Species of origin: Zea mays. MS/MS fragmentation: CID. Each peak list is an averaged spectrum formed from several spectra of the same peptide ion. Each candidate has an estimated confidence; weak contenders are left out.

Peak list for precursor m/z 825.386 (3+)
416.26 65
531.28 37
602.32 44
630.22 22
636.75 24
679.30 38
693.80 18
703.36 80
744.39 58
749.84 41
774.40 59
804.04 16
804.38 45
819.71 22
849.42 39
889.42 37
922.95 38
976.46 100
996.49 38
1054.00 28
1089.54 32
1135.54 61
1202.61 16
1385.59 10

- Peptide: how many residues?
  Its length is 22 residues.

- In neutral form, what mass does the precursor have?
  It is 2473.136 Da, since (m/z − 1.00728) × 3 gives that value.

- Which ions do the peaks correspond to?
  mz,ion
416.26,y4
531.28,y5
602.32,y6
703.36,y7
774.40,y8
889.42,y9
976.46,y10
1089.54,y11
1202.61,y12
849.42,y16++
922.95,y17++
996.49,y18++
1054.00,y19++
1135.54,y20++
630.22,b5
636.75,b10++
1385.59,b11
749.84,b12++
804.04,p-CH4SO+++
819.71,p-NH3+++
804.38,p-CH4SO+++ isotope

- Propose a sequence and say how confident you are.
  GM[+15.9949]YDFFWTHALISDATADAIGR - 99%

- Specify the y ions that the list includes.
  y4, y5, y6, y7, y8, y9, y10, y11, y12, y16, y17, y18, y19 and y20.